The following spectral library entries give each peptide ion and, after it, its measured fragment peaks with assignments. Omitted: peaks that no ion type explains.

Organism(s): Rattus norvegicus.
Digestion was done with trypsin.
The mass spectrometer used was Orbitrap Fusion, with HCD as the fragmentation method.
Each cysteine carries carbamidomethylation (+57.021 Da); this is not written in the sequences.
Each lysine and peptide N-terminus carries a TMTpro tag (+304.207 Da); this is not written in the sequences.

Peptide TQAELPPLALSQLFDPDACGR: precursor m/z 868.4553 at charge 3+
120.0813(70) (imm F)
158.0927(29) (y1-NH3)
167.1181(59) (internal PP-CO)
175.1194(80) (y1)
183.1496(78) (internal LP-CO)
195.1134(57) (internal PP)
198.0879(18) (internal SQ-H2O)
211.1443(52) (internal LP)
213.0875(60) (internal DP)
216.0984(71) (internal SQ)
232.1408(30) (y2)
282.1819(59) (internal PLA)
284.1242(28) (internal PDA)
305.2149(69) (intact tag)
308.1971(268) (internal LPP)
329.1826(20) (internal LSQ)
375.1450(30) (y3-NH3)
379.2347(291) (internal PPLA)
392.1724(19) (y3)
406.2630(80) (b1)
463.2088(459) (y4)
492.3187(60) (internal PPLAL)
534.3214(106) (b2)
577.3656(23) (a3)
578.2368(15) (y5)
579.3511(21) (internal PPLALS)
605.3591(150) (b3)
658.2626(55) (y6-NH3)
675.2891(1000) (y6)
706.4062(73) (a4)
734.4014(768) (b4)
790.3148(25) (y7)
819.4900(119) (a5)
829.4731(60) (b5-H2O)
847.4850(791) (b5)
937.3854(115) (y8)
944.5397(17) (b6)
1050.4685(80) (y9)
1265.5614(28) (y11)
ID confidence: 99%

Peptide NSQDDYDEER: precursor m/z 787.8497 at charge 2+
136.0760(148) (imm Y)
175.1194(963) (y1)
245.0775(81) (internal DE)
287.1360(67) (y2-NH3)
304.1620(844) (y2)
305.2147(74) (intact tag)
394.1264(71) (internal DDY)
415.1943(93) (y3-H2O)
419.2577(139) (b1)
433.2051(1000) (y3)
548.2312(75) (y4)
711.2958(738) (y5)
826.3218(603) (y6)
864.4010(236) (b5)
1156.4423(72) (y9)
ID confidence: 99%

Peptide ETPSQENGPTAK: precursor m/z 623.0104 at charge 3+
155.0817(98) (internal GP)
157.0978(14) (internal PS-CO)
167.0818(69) (internal PS-H2O)
171.1132(122) (internal TP-CO)
172.0719(25) (internal NG)
173.0926(20) (internal TA)
181.0975(61) (internal TP-H2O)
185.0924(29) (internal PS)
199.1081(68) (internal TP)
216.0982(20) (internal SQ)
238.1190(27) (internal GPT-H2O)
240.0981(34) (internal QE-H2O)
256.1297(26) (internal GPT)
258.1090(20) (internal QE)
261.6823(19) (y2(2+))
295.1408(23) (internal PSQ-H2O)
301.1147(21) (internal ENG)
303.2011(17) (y3-H2O(2+))
305.2150(186) (intact tag)
313.1511(70) (internal PSQ)
360.7326(68) (y4(2+))
406.2626(82) (a1)
434.2578(536) (b1)
451.3206(923) (y1)
507.3111(96) (a2)
517.2960(168) (b2-H2O)
522.3581(606) (y2)
535.3057(1000) (b2)
605.3950(30) (y3-H2O)
691.3962(74) (a4)
701.3799(134) (b4-H2O)
719.3901(164) (b4)
720.4580(160) (y4)
777.4793(87) (y5)
819.4516(78) (a5)
829.4377(30) (b5-H2O)
847.4498(107) (b5)
948.4946(16) (a6)
976.4908(64) (b6)
1090.5327(20) (b7)
1147.5570(21) (b8)
ID confidence: 99%